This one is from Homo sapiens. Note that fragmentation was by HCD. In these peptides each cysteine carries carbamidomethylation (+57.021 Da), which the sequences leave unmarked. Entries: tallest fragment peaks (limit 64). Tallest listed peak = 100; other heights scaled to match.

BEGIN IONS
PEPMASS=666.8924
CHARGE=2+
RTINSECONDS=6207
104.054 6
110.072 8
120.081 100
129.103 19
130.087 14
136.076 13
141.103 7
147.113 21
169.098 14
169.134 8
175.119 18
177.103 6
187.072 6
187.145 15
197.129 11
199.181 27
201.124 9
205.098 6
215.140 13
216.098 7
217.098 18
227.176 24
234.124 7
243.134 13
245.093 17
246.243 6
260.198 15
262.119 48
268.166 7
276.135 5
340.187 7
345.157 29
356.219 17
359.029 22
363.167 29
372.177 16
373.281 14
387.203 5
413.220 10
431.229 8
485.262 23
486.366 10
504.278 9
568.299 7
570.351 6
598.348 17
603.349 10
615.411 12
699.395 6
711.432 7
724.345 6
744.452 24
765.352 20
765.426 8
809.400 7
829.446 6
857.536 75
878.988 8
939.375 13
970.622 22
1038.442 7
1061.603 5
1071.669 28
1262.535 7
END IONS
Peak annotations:
120.08: F immonium
129.10: y1-H2O
130.09: y1-NH3
147.11: y1
187.15: TI-CO internal
197.13: TI-H2O internal
199.18: IL-CO internal
215.14: TI internal
216.10: NT internal
227.18: IL internal
234.12: a2
243.13: LE internal
245.09: b2-NH3
260.20: y2
262.12: b2
345.16: b3-H2O
356.22: ILE internal
363.17: b3
372.18: LEE internal
373.28: y3
485.26: ILEE internal
486.37: y4
615.41: y5
744.45: y6
857.54: y7
970.62: y8
1071.67: y9
Possible peptides:
1. FNTILEEILIK: 99%
PTMs: none | Matched intensity: 66% | Species: Homo sapiens | Precursor neutral mass: 1331.770 Da | Order not shown by the fragments: F1-N2